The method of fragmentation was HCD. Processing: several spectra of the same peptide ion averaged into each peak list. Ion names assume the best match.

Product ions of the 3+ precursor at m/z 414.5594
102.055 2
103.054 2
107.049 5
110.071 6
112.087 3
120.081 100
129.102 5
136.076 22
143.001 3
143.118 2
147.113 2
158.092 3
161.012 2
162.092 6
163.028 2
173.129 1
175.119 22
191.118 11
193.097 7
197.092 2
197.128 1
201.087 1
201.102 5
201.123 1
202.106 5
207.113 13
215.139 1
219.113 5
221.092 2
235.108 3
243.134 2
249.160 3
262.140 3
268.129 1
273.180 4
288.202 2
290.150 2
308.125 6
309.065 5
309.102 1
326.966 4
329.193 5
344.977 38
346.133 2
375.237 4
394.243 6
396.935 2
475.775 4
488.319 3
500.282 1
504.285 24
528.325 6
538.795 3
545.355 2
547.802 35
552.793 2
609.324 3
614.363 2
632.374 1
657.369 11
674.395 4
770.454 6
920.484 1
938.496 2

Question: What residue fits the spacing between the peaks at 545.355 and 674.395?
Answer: The spacing of 129.040 matches glutamate (E), whose residue mass is 129.043.

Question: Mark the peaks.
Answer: 175.119 [y1 +R]; 545.355 [y4 +TLR]; 273.180 [y4²⁺]; 674.395 [y5 +E]; 394.243 [y6²⁺ +I]; 475.775 [y7²⁺ +Y]; 504.285 [y8²⁺ +G]; 547.802 [y9²⁺ +S]; 235.108 [b2 +FS]; 158.092 [y1-NH3]; 528.325 [y4-NH3]; 657.369 [y5-NH3]; 770.454 [y6-NH3]; 538.795 [y9-H2O²⁺]; 207.113 [a2]; 193.097 [int. GY-CO]; 197.128 [int. TL-H2O]; 215.139 [int. TL]; 221.092 [int. GY]; 243.134 [int. IE]; 308.125 [int. SGY]; 500.282 [int. ETLR]; 102.055 [imm. E]; 112.087 [imm. R-NH3]; 120.081 [imm. F]; 136.076 [imm. Y]

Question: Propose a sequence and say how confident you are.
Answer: FSGYIETLRR, high, 99%

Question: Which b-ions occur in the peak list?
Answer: b2.

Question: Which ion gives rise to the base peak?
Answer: m/z 120.081 is identified as imm. F, representing the immonium ion of phenylalanine.

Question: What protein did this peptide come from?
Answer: Keratin, type II cuticular Hb5 (KRT85, P78386), residues 172 to 181.

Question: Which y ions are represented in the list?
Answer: y1, y4, y5, y6, y7, y8 and y9.